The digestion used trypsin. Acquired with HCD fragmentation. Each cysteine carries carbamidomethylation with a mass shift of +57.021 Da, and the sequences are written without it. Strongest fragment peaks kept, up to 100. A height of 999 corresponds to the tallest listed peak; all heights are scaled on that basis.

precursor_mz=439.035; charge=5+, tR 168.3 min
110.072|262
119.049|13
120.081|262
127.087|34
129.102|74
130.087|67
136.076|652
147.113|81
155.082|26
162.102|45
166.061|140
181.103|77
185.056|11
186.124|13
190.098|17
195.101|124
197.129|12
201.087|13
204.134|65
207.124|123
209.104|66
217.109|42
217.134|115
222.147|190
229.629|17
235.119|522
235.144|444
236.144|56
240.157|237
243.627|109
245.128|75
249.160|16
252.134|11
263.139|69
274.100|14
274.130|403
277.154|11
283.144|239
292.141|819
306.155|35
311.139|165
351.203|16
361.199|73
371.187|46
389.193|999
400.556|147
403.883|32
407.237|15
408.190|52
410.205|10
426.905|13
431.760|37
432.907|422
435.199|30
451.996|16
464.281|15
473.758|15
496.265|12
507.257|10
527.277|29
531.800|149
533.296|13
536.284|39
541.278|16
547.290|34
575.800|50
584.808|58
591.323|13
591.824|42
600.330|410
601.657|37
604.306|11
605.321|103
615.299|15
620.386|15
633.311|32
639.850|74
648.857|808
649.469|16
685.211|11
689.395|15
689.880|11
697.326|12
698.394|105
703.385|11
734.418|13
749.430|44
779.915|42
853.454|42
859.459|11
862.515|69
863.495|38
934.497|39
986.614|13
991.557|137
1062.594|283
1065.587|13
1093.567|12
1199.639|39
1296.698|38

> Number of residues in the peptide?
Residue count: 19.

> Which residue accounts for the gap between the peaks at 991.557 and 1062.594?
The residue mass of alanine (A) is 71.037, which matches the gap of 71.037.

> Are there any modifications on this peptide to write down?
The answer is no.

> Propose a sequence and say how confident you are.
HPGPPFYVPHAEIERLFGK - very strong

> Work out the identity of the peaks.
147.113 is y1, 204.134 is y2, 351.203 is y3, 620.386 is y5, 749.430 is y6, 862.515 is y7, 431.760 is y7++, 991.557 is y8, 1062.594 is y9, 531.800 is y9++, 600.330 is y10++, 400.556 is y10+++, 1296.698 is y11, 648.857 is y11++, 432.907 is y11+++, 698.394 is y12++, 779.915 is y13++, 853.454 is y14++, 601.657 is y15+++, 235.119 is b2, 292.141 is b3, 389.193 is b4, 195.101 is b4++, 243.627 is b5++, 633.311 is b6, 129.102 is y1-H2O, 130.087 is y1-NH3, 186.124 is y2-H2O, 591.323 is y10-H2O++, 639.850 is y11-H2O++, 689.880 is y12-NH3++, 217.109 is b2-H2O, 274.130 is b3-H2O, 615.299 is b6-H2O, 207.124 is a2, 361.199 is a4, 605.321 is a6, 127.087 is internal PG-CO, 155.082 is internal PG, 197.129 is internal VP, 201.087 is internal AE, 209.104 is internal HA, 217.134 is internal PF-CO, 235.144 is internal YV-CO, 245.128 is internal PF, 252.134 is internal PGP, 263.139 is internal YV, 283.144 is internal FY-CO, 306.155 is internal PHA, 311.139 is internal FY, 408.190 is internal PFY, 410.205 is internal FYV, 435.199 is internal PHAE, 507.257 is internal PFYV, 110.072 is imm(H), 120.081 is imm(F), 136.076 is imm(Y)

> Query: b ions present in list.
b2, b3, b4, b5 and b6.

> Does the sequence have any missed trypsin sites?
Missed sites: 1, after R15.

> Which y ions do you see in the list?
y1, y2, y3, y5, y6, y7, y8, y9, y10, y11, y12, y13, y14 and y15.